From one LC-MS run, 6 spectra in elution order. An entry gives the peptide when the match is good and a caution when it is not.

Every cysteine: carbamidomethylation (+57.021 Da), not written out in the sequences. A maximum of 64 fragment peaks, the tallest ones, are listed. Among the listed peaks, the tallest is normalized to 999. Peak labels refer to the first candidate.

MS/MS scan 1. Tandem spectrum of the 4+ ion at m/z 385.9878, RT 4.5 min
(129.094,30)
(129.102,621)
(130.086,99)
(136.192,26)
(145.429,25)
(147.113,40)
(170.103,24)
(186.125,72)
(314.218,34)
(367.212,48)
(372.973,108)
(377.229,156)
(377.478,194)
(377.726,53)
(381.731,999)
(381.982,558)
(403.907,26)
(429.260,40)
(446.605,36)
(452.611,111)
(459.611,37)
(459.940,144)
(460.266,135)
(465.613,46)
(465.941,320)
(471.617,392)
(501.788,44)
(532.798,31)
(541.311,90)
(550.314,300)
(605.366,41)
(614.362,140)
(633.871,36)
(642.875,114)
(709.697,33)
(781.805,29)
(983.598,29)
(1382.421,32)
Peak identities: parent-NH3^4 at 381.731, b_2^2 at 129.102, parent-NH3^4+i at 381.982, y_12^3 at 471.617, y_9^2 at 550.314, y_10^2 at 614.362, y_11^2 at 642.875, y_1-NH3 at 130.086, y_9-H2O^2 at 541.311, int(KG) at 186.125, y_9^3 at 367.212, b_12^3 at 465.613, y_8^2 at 501.788, y_1 at 147.113, y_11-H2O^2 at 633.871, b_3 at 314.218
First choice: KKGKPGKRKEQEK
Certainty: very strong
Other contenders: none
Chemical formula: C66H121N23O19
Monoisotopic mass: 1539.9209 Da
Mass error: +0.8 ppm
Source protein: Parathyroid hormone-related protein (PTHLH, P12272)
Organism: Homo sapiens
Neutral mass: 1539.922 Da
Residues the ladder does not order: G6-E12

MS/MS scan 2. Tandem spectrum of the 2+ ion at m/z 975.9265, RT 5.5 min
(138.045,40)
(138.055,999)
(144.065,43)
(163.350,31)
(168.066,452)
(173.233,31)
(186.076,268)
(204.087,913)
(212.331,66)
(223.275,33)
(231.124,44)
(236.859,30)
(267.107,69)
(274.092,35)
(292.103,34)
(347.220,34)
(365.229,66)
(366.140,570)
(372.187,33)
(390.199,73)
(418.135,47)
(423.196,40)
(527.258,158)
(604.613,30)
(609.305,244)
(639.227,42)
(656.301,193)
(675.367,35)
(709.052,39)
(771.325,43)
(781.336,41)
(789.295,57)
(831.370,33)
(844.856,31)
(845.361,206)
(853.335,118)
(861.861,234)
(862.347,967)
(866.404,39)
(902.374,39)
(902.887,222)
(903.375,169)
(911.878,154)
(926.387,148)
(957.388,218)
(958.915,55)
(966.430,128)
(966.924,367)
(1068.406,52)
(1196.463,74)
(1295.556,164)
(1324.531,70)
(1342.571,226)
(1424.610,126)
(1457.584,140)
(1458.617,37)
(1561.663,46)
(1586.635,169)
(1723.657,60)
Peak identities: y_14^2 at 862.347, parent-H2O^2 at 966.924, b_5 at 609.305, y_11 at 1342.571, b_15^2 at 902.887, y_8 at 957.388, b_14^2 at 845.361, y_5 at 656.301, y_13 at 1586.635, b_11 at 1295.556, y_4 at 527.258, y_15^2 at 926.387, y_12 at 1457.584, b_12 at 1424.610, y_14-H2O^2 at 853.335, y_10-NH3 at 1196.463, y_3 at 390.199, y_11-H2O at 1324.531, int(HE) at 267.107, b_3 at 365.229, y_14 at 1723.657, y_9-NH3 at 1068.406, b_13 at 1561.663, y_6 at 771.325, b_13^2 at 781.336, b_7 at 866.404, b_3-H2O at 347.220, y_3-H2O at 372.187
First choice: VKHEDQ(+0.98)QQGEDEHQDK
Certainty: weak
Other contenders: VKHEDQQ(+0.98)QGEDEHQDK [weak]
Source protein: Beta-casein (CSN2, P05814)
Organism: Homo sapiens
Neutral mass: 1949.838 Da

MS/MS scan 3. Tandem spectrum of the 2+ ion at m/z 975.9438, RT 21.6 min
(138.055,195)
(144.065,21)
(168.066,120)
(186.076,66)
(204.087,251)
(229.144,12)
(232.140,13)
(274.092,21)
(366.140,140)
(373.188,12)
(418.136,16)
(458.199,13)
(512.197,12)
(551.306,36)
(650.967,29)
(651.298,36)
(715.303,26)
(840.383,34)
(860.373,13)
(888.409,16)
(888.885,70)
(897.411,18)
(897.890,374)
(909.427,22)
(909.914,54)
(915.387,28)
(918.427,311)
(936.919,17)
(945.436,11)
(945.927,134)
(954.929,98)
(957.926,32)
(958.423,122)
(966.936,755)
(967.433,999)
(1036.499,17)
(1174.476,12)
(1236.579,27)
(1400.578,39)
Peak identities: parent-NH3^2 at 967.433, parent-H2O^2 at 966.936, y_15^2 at 918.427, b_15^2 at 888.885, y_15-NH3^2 at 909.914, b_12 at 1400.578, y_4 at 551.306, b_8 at 915.387, y_10 at 1236.579, b_6 at 715.303, y_15-H2O^2 at 909.427, y_8 at 1036.499, y_2 at 232.140, b_14^2 at 860.373, b_4 at 458.199, b_10 at 1174.476
First choice: DGREQEAEQMPEYRGR
Certainty: very strong
Other contenders: none
Chemical formula: C78H123N27O30S
Monoisotopic mass: 1949.8650 Da
Mass error: +4.1 ppm
Source protein: Butyrophilin subfamily 1 member A1 (BTN1A1, Q13410)
Organism: Homo sapiens
Neutral mass: 1949.873 Da
Residues the ladder does not order: G2-E4, Q5-E6, A7-E8, Q9-M10, P11-E12, Y13-R14

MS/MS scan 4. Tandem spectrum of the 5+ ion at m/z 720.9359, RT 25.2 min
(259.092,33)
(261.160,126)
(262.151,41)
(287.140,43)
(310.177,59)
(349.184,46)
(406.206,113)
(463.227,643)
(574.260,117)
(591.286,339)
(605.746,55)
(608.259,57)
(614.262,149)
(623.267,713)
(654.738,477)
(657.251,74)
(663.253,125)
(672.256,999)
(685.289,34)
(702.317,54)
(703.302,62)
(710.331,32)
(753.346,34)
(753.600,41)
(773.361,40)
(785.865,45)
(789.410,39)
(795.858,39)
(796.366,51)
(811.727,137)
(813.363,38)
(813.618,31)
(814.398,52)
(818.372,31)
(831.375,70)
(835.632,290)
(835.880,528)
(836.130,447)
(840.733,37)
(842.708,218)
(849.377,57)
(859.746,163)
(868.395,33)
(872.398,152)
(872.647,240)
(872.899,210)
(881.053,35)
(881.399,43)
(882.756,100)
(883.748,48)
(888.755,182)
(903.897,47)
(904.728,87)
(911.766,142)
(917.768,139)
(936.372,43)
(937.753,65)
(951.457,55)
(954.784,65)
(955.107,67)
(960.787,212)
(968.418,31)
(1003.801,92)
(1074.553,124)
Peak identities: y_5 at 463.227, y_6 at 591.286, y_25^3 at 842.708, b_28^3 at 960.787, b_26^3 at 888.755, b_25^3 at 859.746, b_27^3 at 917.768, b_23^3 at 811.727, b_2 at 261.160, b_10 at 1074.553, y_6-NH3 at 574.260, y_4 at 406.206, b_29^3 at 1003.801, y_27^3 at 904.728, y_28^3 at 937.753, y_7-NH3 at 703.302, y_8 at 849.377, y_7-H2O at 702.317, y_3 at 349.184, y_6-H2O^2 at 287.140, y_2 at 262.151, b_7 at 789.410, b_24^3 at 840.733, y_26^3 at 881.053
First choice: LFAEEKAVADTRDQADGSRASVDSGSSEEQGGSSR selected as M+1
Certainty: strong
Other contenders: none
Chemical formula: C143H231N47O62
Monoisotopic mass: 3598.6368 Da
Source protein: Polymeric immunoglobulin receptor (PIGR, P01833)
Organism: Homo sapiens
Neutral mass: 3599.643 Da (M+1 peak)
Residues the ladder does not order: L1-F2, A3-A7, T11-D23, S34-R35

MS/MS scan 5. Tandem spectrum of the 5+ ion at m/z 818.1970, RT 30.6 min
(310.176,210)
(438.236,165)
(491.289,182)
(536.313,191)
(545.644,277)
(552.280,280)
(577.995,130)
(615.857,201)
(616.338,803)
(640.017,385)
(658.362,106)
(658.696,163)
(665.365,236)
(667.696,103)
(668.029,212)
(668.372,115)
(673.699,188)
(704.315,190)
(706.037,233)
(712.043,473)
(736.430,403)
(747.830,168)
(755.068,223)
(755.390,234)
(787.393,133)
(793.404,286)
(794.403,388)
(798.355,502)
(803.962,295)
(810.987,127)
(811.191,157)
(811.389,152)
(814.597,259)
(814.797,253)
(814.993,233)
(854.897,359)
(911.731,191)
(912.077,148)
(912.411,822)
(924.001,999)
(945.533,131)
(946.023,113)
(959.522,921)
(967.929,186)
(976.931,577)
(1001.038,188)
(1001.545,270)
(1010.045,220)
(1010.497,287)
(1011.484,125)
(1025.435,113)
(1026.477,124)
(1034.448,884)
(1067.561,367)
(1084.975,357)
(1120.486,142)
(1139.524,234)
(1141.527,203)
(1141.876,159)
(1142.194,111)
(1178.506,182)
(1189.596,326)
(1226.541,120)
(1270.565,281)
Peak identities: b_15^2 at 924.001, b_16^2 at 959.522, y_18^2 at 1034.448, y_16^2 at 912.411, b_15^3 at 616.338, y_17^2 at 976.931, y_14^2 at 798.355, b_18^3 at 712.043, b_12^2 at 736.430, y_7 at 794.403, b_16^3 at 640.017, b_18^2 at 1067.561, y_15^2 at 854.897, y_19^2 at 1084.975, b_20^2 at 1189.596, b_20^3 at 793.404, y_11 at 1270.565, y_5 at 552.280, b_13^3 at 545.644, b_17-H2O^2+i at 1001.545, parent-NH3^5 at 814.597, parent-NH3^5+i at 814.797, y_6 at 665.365, y_10 at 1139.524, parent-NH3^5+2i at 814.993, b_17^2 at 1010.045, y_2 at 310.176, b_10^2 at 615.857, y_12^2 at 704.315, b_17-H2O^2 at 1001.038, b_17^3 at 673.699, y_17-H2O^2 at 967.929, b_12^3 at 491.289, y_13^2 at 747.830, y_4 at 438.236, y_20^2 at 1120.486, b_14^3 at 577.995, y_22^2 at 1226.541, y_18-H2O^2 at 1025.435
First choice: SKSKKFRRPDIQYPDATDEDITSHMESEELNGAYK selected as M+1
Certainty: strong
Other contenders: none
Chemical formula: C175H273N49O62S
Monoisotopic mass: 4084.9436 Da
Source protein: Osteopontin (SPP1, P10451)
Organism: Homo sapiens
Neutral mass: 4085.949 Da (M+1 peak)
Residues the ladder does not order: S1-D10, I11-Q12, E26-E28, G32-A33, Y34-K35

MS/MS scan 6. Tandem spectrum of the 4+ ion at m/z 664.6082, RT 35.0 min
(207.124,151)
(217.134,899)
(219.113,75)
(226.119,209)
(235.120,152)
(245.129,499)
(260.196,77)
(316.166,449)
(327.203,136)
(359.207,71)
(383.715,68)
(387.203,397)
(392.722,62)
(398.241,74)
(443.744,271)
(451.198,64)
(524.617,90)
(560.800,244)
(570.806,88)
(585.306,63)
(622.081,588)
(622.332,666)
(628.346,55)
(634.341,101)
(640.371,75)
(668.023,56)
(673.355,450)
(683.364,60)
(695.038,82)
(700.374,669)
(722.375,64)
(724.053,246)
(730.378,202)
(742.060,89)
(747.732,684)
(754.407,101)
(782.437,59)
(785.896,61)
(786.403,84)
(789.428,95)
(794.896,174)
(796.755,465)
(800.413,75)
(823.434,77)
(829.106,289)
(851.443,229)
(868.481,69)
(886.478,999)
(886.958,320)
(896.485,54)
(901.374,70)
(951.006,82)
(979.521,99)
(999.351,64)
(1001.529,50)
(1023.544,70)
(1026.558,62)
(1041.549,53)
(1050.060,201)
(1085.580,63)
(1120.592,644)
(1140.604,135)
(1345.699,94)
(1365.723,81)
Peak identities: y_8 at 886.478, int(PF-CO) at 217.134, y_21^3 at 747.732, y_19^3 at 700.374, y_23^4+i at 622.332, y_10 at 1120.592, y_23^4 at 622.081, int(PF) at 245.129, y_22^3 at 796.755, y_12^2 at 673.355, int(PFA) at 316.166, int(PFAA) at 387.203, y_16^2 at 886.958, y_23^3 at 829.106, y_8^2 at 443.744, y_20^3 at 724.053, y_10^2 at 560.800, y_15^2 at 851.443, int(PQ) at 226.119, y_13^2 at 730.378, y_19^2 at 1050.060, y_14^2 at 794.896, int(PH) at 235.120, int(PH-CO) at 207.124, int(PTK) at 327.203, y_17^3 at 634.341, y_7 at 789.428, y_12 at 1345.699, y_14-H2O^2+i at 786.403, y_17^2 at 951.006, y_2 at 260.196, int(PTKALE) at 640.371, int(FA) at 219.113, int(APTK) at 398.241, y_9 at 1023.544, y_20^2 at 1085.580, int(PFAAPT) at 585.306, y_14-H2O^2 at 785.896, y_18^3 at 668.023, y_19-NH3^2 at 1041.549, y_18^2 at 1001.529
First choice: GIPFAAPTKALENPQPHPGWQGTLK
Certainty: very strong
Other contenders: none
Chemical formula: C123H187N33O33
Monoisotopic mass: 2654.3969 Da
Mass error: +2.6 ppm
Source protein: Bile salt-activated lipase (CEL, P19835)
Organism: Homo sapiens
Neutral mass: 2654.404 Da
Residues the ladder does not order: G1-I2, P14-Q15, G19-T23, L24-K25

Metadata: The sample originates from Homo sapiens. The sample: material: breast milk. Protease: trypsin. Fragmentation method: HCD.